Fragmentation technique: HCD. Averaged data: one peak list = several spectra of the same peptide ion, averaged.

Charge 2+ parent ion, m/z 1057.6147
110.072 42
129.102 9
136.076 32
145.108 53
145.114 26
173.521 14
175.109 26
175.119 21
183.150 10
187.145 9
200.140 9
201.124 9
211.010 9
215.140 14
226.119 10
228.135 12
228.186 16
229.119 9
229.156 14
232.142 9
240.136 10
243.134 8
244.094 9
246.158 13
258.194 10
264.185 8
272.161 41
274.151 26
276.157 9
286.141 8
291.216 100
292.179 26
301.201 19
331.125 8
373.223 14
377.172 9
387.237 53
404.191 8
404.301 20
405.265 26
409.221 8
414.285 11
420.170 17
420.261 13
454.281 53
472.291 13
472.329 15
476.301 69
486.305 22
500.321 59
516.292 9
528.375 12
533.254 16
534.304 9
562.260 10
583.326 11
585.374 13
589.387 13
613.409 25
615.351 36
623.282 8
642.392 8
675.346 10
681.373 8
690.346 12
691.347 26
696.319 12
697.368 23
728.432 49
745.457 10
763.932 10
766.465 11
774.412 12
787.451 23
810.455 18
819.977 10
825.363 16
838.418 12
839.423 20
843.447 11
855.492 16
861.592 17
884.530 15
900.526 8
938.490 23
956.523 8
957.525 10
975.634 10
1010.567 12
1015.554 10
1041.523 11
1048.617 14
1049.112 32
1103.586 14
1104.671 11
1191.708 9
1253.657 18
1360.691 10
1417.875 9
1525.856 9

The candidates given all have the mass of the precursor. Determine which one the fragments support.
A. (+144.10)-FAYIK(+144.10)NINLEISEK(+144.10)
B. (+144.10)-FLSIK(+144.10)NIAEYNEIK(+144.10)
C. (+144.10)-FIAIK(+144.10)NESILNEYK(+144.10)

Option: C; peptide: (+144.10)-FIAIK(+144.10)NESILNEYK(+144.10).

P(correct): 0.99
Fragment annotation: imm. Y = 136.08, tag ion = 145.11, a1 = 264.19, y1 = 291.22, b1 = 292.18, NES internal = 331.13, b2 = 405.27, y2 = 454.28, b3 = 476.30, K(+144.10)NE internal = 516.29, y3 = 583.33, b4 = 589.39, y4 = 697.37, b11^2+ = 766.47, y5 = 810.46, y11^2+ = 819.98, y12^2+ = 855.49, b5 = 861.59, b6 = 975.63, y7 = 1010.57, precursor-H2O^2+ = 1048.62, precursor-NH3^2+ = 1049.11, b7 = 1104.67, b8 = 1191.71, y9 = 1253.66, b10 = 1417.88, y10 = 1525.86